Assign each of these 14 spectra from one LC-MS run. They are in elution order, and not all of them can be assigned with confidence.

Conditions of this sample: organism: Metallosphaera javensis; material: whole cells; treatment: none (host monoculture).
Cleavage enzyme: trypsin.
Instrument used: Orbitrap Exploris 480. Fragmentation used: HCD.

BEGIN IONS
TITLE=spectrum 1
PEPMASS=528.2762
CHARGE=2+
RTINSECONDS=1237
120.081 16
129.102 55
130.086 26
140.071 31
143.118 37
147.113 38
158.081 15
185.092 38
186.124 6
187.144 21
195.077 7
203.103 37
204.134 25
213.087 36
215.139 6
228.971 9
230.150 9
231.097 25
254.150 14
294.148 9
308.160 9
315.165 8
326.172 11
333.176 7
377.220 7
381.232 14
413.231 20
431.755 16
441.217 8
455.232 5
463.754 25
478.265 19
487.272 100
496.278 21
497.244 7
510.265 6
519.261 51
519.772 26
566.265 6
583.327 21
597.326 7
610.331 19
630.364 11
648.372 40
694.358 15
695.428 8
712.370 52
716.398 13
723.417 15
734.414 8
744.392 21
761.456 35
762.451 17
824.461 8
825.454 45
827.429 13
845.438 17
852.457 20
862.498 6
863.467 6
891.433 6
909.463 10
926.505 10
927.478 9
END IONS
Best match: ETIEK[+14.0157]FM[+15.9949]K (0.90)
Chemical formula: C47H78N10O15S
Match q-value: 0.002
Observed mass: 1054.538 Da
Stretches of unproven order: none
Fragment matches: 147.113 y_1, 294.148 y_2, 441.217 y_3, 583.327 y_4, 712.370 y_5, 825.454 y_6, 413.231 y_6^2, 926.505 y_7, 463.754 y_7^2, 231.097 b_2, 129.102 y_1-H2O, 130.086 y_1-NH3, 230.150 y_2-CH4SO, 377.220 y_3-CH4SO, 648.372 y_5-CH4SO, 694.358 y_5-H2O, 761.456 y_6-CH4SO, 381.232 y_6-CH4SO^2, 862.498 y_7-CH4SO, 431.755 y_7-CH4SO^2, 213.087 b_2-H2O, 326.172 b_3-H2O, 597.326 b_5-H2O, 744.392 b_6-H2O, 845.438 b_7-CH4SO, 891.433 b_7-H2O, 203.103 a_2, 496.278 precursor-CH4SO^2, 187.144 int. TI-CO, 215.139 int. TI, 566.265 int. EK[+14.0157]FM[+15.9949], 120.081 immonium F

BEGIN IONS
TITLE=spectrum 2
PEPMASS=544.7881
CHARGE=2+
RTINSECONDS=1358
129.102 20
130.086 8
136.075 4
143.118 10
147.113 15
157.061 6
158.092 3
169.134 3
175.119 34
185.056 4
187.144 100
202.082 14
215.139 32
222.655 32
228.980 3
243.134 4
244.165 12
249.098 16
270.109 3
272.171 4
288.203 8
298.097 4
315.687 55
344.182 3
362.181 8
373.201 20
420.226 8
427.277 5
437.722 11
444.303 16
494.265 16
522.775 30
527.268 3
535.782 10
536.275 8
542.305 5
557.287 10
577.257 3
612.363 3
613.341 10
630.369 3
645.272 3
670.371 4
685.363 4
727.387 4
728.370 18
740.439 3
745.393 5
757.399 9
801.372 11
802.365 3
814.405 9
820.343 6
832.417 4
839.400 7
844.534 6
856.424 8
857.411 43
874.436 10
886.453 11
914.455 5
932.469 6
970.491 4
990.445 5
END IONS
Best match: not identified
Observed mass: 1087.562 Da

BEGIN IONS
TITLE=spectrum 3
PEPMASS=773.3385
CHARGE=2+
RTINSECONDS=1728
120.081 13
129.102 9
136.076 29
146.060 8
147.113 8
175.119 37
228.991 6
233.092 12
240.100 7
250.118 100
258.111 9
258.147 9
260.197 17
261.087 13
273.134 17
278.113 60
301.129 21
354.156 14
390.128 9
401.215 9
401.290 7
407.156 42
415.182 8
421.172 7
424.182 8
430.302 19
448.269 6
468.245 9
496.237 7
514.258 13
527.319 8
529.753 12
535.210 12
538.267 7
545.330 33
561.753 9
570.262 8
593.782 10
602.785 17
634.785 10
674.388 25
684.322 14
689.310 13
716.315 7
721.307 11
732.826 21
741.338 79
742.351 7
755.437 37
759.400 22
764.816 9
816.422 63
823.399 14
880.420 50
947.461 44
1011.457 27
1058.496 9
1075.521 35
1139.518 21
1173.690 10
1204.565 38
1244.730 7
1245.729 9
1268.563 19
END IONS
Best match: NYEQMGPMM[+15.9949]MK[+14.0157]R (0.45); NYEQMGPM[+15.9949]MMK[+14.0157]R (0.40); another sequence or form (0.15)
Same sequence; the site is what is uncertain.
Observed mass: 1544.662 Da
Fragment matches, taking the likeliest candidate: 175.119 y_1, 448.269 y_3, 823.399 y_6, 880.420 y_7, 1011.457 y_8, 1139.518 y_9, 570.262 y_9^2, 1268.563 y_10, 634.785 y_10^2, 716.315 y_11^2, 278.113 b_2, 407.156 b_3, 535.210 b_4, 759.400 y_6-CH4SO, 816.422 y_7-CH4SO, 947.461 y_8-CH4SO, 1075.521 y_9-CH4SO, 538.267 y_9-CH4SO^2, 561.753 y_9-NH3^2, 1204.565 y_10-CH4SO, 602.785 y_10-CH4SO^2, 261.087 b_2-NH3, 390.128 b_3-NH3, 250.118 a_2, 741.338 precursor-CH4SO^2, 421.172 int. YEQ, 136.076 immonium Y

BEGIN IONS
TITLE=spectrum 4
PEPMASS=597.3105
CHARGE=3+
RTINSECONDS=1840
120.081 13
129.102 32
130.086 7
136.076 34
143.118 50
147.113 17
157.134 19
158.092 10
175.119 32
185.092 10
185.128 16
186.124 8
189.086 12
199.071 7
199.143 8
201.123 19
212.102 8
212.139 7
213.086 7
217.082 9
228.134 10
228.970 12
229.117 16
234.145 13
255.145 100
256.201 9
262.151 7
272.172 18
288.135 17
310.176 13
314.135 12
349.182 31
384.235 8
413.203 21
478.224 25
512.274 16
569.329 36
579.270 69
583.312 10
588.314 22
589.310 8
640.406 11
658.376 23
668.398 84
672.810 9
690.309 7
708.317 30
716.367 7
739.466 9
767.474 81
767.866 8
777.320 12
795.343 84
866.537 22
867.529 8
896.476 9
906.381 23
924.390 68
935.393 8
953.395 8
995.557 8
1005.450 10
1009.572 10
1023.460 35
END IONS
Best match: LK[+14.0157]PSEVVVESETESSR (0.85); another sequence or form (0.15)
Chemical formula: C75H128N20O30
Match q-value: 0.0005
Observed mass: 1788.910 Da
Stretches of unproven order: L1-K2, P3-E5
Fragment matches: 175.119 y_1, 262.151 y_2, 349.182 y_3, 478.224 y_4, 579.270 y_5, 708.317 y_6, 795.343 y_7, 924.390 y_8, 1023.460 y_9, 767.866 y_14^2, 256.201 b_2, 569.329 b_5, 668.398 b_6, 767.474 b_7, 384.235 b_7^2, 866.537 b_8, 158.092 y_1-NH3, 690.309 y_6-H2O, 906.381 y_8-H2O, 1005.450 y_9-H2O, 640.406 a_6, 739.466 a_7, 185.092 int. PS, 189.086 int. SE-CO, 199.071 int. SE-H2O, 199.143 int. VV, 201.123 int. EV-CO, 217.082 int. SE, 229.117 int. EV, 314.135 int. PSE, 413.203 int. PSEV, 512.274 int. PSEVV

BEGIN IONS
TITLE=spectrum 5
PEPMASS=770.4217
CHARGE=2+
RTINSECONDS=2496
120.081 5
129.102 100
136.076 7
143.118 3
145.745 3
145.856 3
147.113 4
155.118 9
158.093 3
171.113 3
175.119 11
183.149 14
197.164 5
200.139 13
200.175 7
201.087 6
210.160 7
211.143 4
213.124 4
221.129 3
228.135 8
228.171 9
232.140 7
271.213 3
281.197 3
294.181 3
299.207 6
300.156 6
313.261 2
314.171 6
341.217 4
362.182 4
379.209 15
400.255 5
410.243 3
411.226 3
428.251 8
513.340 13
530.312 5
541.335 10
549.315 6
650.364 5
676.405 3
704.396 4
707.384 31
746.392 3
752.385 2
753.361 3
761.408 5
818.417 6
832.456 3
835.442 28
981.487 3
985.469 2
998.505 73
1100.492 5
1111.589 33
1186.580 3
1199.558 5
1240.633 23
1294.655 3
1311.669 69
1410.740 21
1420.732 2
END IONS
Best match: KVAEIYQGTGIFGR via the M+1 peak (0.99)
Chemical formula: C70H111N19O20
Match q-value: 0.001
Observed mass: 1538.829 Da (M+1 peak)
Stretches of unproven order: G10-I11
Fragment matches: 175.119 y_1, 232.140 y_2, 379.209 y_3, 549.315 y_5, 650.364 y_6, 707.384 y_7, 835.442 y_8, 998.505 y_9, 1111.589 y_10, 1240.633 y_11, 1311.669 y_12, 1410.740 y_13, 228.171 b_2, 299.207 b_3, 428.251 b_4, 541.335 b_5, 704.396 b_6, 832.456 b_7, 158.093 y_1-NH3, 362.182 y_3-NH3, 818.417 y_8-NH3, 981.487 y_9-NH3, 210.160 b_2-H2O, 211.143 b_2-NH3, 281.197 b_3-H2O, 410.243 b_4-H2O, 411.226 b_4-NH3, 200.175 a_2, 271.213 a_3, 400.255 a_4, 513.340 a_5, 676.405 a_6, 761.408 precursor-NH3^2, 143.118 int. VA-CO, 171.113 int. VA, 201.087 int. AE, 300.156 int. VAE, 314.171 int. AEI, 120.081 immonium F, 136.076 immonium Y

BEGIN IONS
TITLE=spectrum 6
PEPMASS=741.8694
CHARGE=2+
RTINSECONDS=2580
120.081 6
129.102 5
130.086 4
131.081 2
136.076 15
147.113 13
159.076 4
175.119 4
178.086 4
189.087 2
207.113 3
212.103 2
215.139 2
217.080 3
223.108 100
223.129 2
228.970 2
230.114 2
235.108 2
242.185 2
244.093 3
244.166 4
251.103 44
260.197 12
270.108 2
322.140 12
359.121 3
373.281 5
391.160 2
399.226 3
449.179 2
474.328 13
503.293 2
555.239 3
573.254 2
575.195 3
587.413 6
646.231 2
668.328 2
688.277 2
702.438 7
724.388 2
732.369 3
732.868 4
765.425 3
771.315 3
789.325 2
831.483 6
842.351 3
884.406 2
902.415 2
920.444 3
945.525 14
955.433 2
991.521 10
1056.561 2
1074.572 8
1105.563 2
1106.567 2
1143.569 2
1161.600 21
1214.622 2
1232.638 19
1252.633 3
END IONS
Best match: QTFNPEYVGAVTR via the M+1 peak (0.55); another sequence or form (0.45)
Observed mass: 1481.724 Da (M+1 peak)
Fragment matches: 175.119 y_1, 503.293 y_5, 765.425 y_7, 991.521 y_9, 1105.563 y_10, 1252.633 y_11, 230.114 b_2, 212.103 b_2-H2O, 732.369 precursor-H2O^2, 120.081 immonium F, 136.076 immonium Y, 732.868 precursor-H2O^2 isotope, 1106.567 y_10 isotope

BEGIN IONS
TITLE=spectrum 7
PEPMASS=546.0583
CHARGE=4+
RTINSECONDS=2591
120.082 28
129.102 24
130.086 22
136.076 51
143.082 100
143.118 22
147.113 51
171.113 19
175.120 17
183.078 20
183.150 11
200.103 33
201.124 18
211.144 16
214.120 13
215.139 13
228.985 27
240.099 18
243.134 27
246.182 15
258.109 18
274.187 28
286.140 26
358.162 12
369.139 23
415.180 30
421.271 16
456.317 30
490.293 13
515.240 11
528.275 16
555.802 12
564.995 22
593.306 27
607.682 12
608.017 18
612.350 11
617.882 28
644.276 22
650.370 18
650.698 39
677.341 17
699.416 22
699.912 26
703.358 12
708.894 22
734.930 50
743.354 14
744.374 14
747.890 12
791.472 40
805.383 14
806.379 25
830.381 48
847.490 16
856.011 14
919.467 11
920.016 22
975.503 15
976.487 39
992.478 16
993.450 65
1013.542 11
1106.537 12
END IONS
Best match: AAAQEQLAYHATKLEVPLVK via the M+1 peak (0.99)
Chemical formula: C99H162N26O29
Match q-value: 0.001
Observed mass: 2180.204 Da (M+1 peak)
Stretches of unproven order: E5-Q6, H10-V16, P17-L18
Fragment matches: 147.113 y_1, 246.182 y_2, 456.317 y_4, 617.882 y_11^2, 699.416 y_12^2, 734.930 y_13^2, 490.293 y_13^3, 791.472 y_14^2, 920.016 y_16^2, 143.082 b_2, 214.120 b_3, 129.102 y_1-H2O, 130.086 y_1-NH3, 136.076 immonium Y, 699.912 y_12^2 isotope

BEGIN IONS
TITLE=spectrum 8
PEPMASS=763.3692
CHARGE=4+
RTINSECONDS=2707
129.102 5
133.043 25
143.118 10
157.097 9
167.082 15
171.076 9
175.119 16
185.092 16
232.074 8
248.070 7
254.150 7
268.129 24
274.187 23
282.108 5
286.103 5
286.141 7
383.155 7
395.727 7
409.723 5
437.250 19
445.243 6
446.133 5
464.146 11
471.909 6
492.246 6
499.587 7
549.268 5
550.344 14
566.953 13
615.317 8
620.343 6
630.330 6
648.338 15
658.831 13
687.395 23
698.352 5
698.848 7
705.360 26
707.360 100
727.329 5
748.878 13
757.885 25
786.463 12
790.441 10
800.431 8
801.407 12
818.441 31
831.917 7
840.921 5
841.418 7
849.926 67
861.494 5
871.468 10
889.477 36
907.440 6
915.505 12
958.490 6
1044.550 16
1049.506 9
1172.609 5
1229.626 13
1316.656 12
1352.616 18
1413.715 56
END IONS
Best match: EK[+14.0157]GYGVGLAC[+57.0215]STDPSTPSGQEEVHLYVR (0.65); E[+14.0157]KGYGVGLAC[+57.0215]STDPSTPSGQEEVHLYVR (0.20)
Same sequence; the site is what is uncertain.
Observed mass: 3049.448 Da
Fragment matches, taking the likeliest candidate: 175.119 y_1, 274.187 y_2, 437.250 y_3, 687.395 y_5, 786.463 y_6, 915.505 y_7, 1044.550 y_8, 1172.609 y_9, 1229.626 y_10, 615.317 y_10^2, 1316.656 y_11, 658.831 y_11^2, 1413.715 y_12, 707.360 y_12^2, 471.909 y_12^3, 757.885 y_13^2, 801.407 y_14^2, 849.926 y_15^2, 566.953 y_15^3, 907.440 y_16^2, 492.246 b_4, 549.268 b_5, 648.338 b_6, 705.360 b_7, 818.441 b_8, 409.723 b_8^2, 889.477 b_9, 445.243 b_9^2, 1049.506 b_10, 1352.616 b_13, 698.352 y_12-H2O^2, 698.848 y_12-NH3^2, 748.878 y_13-H2O^2, 840.921 y_15-H2O^2, 841.418 y_15-NH3^2, 254.150 b_2-H2O, 630.330 b_6-H2O, 800.431 b_8-H2O, 871.468 b_9-H2O, 620.343 a_6, 790.441 a_8, 129.102 int. GV-CO, 157.097 int. GV, 167.082 int. PS-H2O, 185.092 int. PS, 232.074 int. AC[+57.0215], 248.070 int. C[+57.0215]S, 268.129 int. PST-H2O, 286.141 int. PST, 464.146 int. C[+57.0215]STD, 133.043 immonium C(cam)

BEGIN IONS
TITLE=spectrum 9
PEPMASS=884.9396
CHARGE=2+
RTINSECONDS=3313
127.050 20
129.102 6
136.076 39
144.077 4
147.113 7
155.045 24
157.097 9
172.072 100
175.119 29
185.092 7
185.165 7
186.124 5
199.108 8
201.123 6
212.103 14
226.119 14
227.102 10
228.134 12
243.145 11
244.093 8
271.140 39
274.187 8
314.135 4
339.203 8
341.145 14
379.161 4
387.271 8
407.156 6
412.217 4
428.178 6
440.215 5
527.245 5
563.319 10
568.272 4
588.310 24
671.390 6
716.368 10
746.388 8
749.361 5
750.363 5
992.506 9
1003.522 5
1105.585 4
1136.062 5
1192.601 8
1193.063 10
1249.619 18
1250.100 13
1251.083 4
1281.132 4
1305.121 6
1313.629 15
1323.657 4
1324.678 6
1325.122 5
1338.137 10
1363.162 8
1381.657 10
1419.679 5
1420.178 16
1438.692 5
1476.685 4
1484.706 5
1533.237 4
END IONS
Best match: YAPNMSLSDINPGYVK (0.75); another sequence or form (0.25)
Observed mass: 1767.865 Da
Fragment matches: 147.113 y_1, 563.319 y_5, 992.506 y_9, 1105.585 y_10, 1192.601 y_11, 1323.657 y_12, 129.102 y_1-H2O, 588.310 y_11-NH3^2, 1419.679 y_13-H2O, 136.076 immonium Y

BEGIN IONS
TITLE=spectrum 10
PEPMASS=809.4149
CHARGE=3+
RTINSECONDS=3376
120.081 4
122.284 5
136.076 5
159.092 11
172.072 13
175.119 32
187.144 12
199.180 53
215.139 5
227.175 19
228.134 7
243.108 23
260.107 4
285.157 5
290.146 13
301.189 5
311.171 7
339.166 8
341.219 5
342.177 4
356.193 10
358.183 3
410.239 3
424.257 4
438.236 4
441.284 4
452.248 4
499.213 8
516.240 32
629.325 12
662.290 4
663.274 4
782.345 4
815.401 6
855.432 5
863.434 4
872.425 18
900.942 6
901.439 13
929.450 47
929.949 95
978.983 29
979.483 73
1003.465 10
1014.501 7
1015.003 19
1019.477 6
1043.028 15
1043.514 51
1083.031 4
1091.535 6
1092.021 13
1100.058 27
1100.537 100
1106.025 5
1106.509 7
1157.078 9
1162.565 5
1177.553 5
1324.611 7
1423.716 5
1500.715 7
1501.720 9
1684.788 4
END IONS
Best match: LLNGAVGGSRPVTAEMGWLPEDR via the M+1 peak (0.80); LLN[+0.9840]GAVGGSRPVTAEMGWLPEDR (0.15)
The extra dalton could be deamidation or an isotope peak.
Observed mass: 2425.223 Da (M+1 peak)
Fragment matches, taking the likeliest candidate: 175.119 y_1, 290.146 y_2, 516.240 y_4, 629.325 y_5, 815.401 y_6, 872.425 y_7, 1003.465 y_8, 1500.715 y_13, 900.942 y_16^2, 929.450 y_17^2, 978.983 y_18^2, 1014.501 y_19^2, 227.175 b_2, 341.219 b_3, 499.213 y_4-NH3, 452.248 b_5-NH3, 199.180 a_2, 228.134 int. GAV, 243.108 int. NGA, 285.157 int. LNG, 342.177 int. NGAV, 356.193 int. LNGA, 358.183 int. GGSR, 159.092 immonium W, 901.439 y_16^2 isotope, 929.949 y_17^2 isotope, 979.483 y_18^2 isotope, 1015.003 y_19^2 isotope, 1501.720 y_13 isotope

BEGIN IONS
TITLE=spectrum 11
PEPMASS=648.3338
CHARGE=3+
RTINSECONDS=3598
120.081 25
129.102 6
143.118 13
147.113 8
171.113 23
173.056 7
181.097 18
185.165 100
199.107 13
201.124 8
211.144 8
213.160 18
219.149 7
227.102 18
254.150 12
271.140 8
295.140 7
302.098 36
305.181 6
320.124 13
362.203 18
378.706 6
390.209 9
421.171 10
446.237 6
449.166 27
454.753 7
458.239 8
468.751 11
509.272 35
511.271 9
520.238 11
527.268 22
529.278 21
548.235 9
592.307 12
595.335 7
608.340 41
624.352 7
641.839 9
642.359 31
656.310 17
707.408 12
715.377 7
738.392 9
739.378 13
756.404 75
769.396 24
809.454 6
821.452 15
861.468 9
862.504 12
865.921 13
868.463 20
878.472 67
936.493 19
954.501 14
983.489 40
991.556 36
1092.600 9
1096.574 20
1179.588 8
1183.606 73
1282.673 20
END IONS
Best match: VIN[+0.9840]GEFVSIDVLEHQSR (0.90)
Chemical formula: C85H135N23O29
Observed mass: 1941.980 Da
Stretches of unproven order: V1-I2, N3-E5, Q15-R17
Fragment matches: 390.209 y_3, 527.268 y_4, 656.310 y_5, 769.396 y_6, 868.463 y_7, 983.489 y_8, 1096.574 y_9, 1183.606 y_10, 592.307 y_10^2, 1282.673 y_11, 641.839 y_11^2, 715.377 y_12^2, 865.921 y_15^2, 213.160 b_2, 185.165 a_2, 302.098 int. N[+0.9840]GE, 449.166 int. N[+0.9840]GEF, 120.081 immonium F

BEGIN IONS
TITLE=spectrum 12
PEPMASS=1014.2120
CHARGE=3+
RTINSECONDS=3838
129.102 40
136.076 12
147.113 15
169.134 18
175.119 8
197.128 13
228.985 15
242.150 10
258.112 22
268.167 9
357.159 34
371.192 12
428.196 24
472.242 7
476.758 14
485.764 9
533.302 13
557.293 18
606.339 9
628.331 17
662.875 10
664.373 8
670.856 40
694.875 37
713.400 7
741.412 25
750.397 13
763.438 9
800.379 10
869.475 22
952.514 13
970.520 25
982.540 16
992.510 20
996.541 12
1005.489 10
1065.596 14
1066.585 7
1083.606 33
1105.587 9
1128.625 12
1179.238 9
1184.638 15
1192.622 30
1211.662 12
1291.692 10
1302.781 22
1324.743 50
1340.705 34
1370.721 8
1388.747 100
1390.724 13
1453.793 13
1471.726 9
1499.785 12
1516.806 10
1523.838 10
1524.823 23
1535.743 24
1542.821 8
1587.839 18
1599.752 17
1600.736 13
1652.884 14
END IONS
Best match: KAEEVALQTIQEIAQPISIN[+0.9840]DVELMKK via the M+1 peak (0.90)
Chemical formula: C133H227N33O45S
Observed mass: 3039.614 Da (M+1 peak)
Stretches of unproven order: K1-V5, P16-K26
Fragment matches: 147.113 y_1, 557.293 b_5, 628.331 b_6, 741.412 b_7, 869.475 b_8, 970.520 b_9, 485.764 b_9^2, 1083.606 b_10, 1211.662 b_11, 606.339 b_11^2, 1340.705 b_12, 670.856 b_12^2, 1453.793 b_13, 1524.823 b_14, 1652.884 b_15, 129.102 y_1-H2O, 1370.721 y_12-NH3, 952.514 b_9-H2O, 476.758 b_9-H2O^2, 1065.596 b_10-H2O, 1066.585 b_10-NH3, 533.302 b_10-H2O^2, 371.192 int. IQE, 472.242 int. TIQE

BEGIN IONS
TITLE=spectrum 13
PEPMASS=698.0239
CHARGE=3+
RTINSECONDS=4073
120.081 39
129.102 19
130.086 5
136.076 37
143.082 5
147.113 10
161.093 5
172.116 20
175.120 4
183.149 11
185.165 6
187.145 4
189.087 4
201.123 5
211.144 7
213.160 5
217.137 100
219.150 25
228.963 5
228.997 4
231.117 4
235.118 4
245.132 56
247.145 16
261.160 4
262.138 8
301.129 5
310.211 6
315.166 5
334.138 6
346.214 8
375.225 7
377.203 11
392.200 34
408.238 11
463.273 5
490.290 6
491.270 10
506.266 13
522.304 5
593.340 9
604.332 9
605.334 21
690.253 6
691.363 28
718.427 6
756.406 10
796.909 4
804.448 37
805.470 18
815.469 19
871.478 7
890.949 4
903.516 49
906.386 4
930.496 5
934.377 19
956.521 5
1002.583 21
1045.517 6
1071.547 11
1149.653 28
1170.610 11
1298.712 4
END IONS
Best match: STYVDDIKVN[+0.9840]SLYATFVR (0.95)
Chemical formula: C95H146N22O31
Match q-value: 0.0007
Observed mass: 2091.050 Da
Stretches of unproven order: S1-T2, Y3-I7, S11-L12, T15-V17
Fragment matches: 175.120 y_1, 522.304 y_4, 593.340 y_5, 756.406 y_6, 956.521 y_8, 1071.547 y_9, 1170.610 y_10, 1298.712 y_11, 189.087 b_2, 334.138 b_3-H2O, 161.093 a_2, 120.081 immonium F, 136.076 immonium Y

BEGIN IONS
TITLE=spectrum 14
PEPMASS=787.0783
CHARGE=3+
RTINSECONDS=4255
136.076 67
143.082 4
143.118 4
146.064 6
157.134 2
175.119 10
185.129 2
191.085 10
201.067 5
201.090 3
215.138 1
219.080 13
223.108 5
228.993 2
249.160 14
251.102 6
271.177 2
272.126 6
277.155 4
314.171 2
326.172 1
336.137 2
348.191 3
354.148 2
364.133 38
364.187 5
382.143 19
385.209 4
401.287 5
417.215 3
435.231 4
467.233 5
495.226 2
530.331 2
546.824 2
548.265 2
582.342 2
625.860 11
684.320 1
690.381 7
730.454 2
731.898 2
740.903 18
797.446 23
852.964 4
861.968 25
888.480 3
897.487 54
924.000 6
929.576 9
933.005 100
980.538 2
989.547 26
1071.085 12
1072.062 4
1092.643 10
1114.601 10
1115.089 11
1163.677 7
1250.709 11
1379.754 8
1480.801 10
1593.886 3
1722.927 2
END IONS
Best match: MSYIAAELTESAYK[+14.0157]GSIEILR (0.85); another sequence or form (0.15)
Chemical formula: C105H171N25O34S
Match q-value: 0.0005
Observed mass: 2358.213 Da
Stretches of unproven order: K14-I17
Fragment matches: 175.119 y_1, 401.287 y_3, 530.331 y_4, 929.576 y_8, 1092.643 y_9, 546.824 y_9^2, 1163.677 y_10, 582.342 y_10^2, 1250.709 y_11, 625.860 y_11^2, 1379.754 y_12, 690.381 y_12^2, 1480.801 y_13, 740.903 y_13^2, 1593.886 y_14, 797.446 y_14^2, 1722.927 y_15, 861.968 y_15^2, 897.487 y_16^2, 933.005 y_17^2, 989.547 y_18^2, 1071.085 y_19^2, 1114.601 y_20^2, 219.080 b_2, 382.143 b_3, 495.226 b_4, 271.177 y_2-NH3, 731.898 y_13-H2O^2, 852.964 y_15-H2O^2, 888.480 y_16-H2O^2, 924.000 y_17-H2O^2, 980.538 y_18-H2O^2, 201.067 b_2-H2O, 364.133 b_3-H2O, 191.085 a_2, 354.148 a_3, 467.233 a_4, 143.082 int. AA, 157.134 int. IA-CO, 185.129 int. IA, 215.138 int. LT, 223.108 int. SY-CO, 249.160 int. YI-CO, 251.102 int. SY, 272.126 int. AAE, 277.155 int. YI, 314.171 int. AEL, 348.191 int. YIA, 364.187 int. SYI, 385.209 int. IAAE, 136.076 immonium Y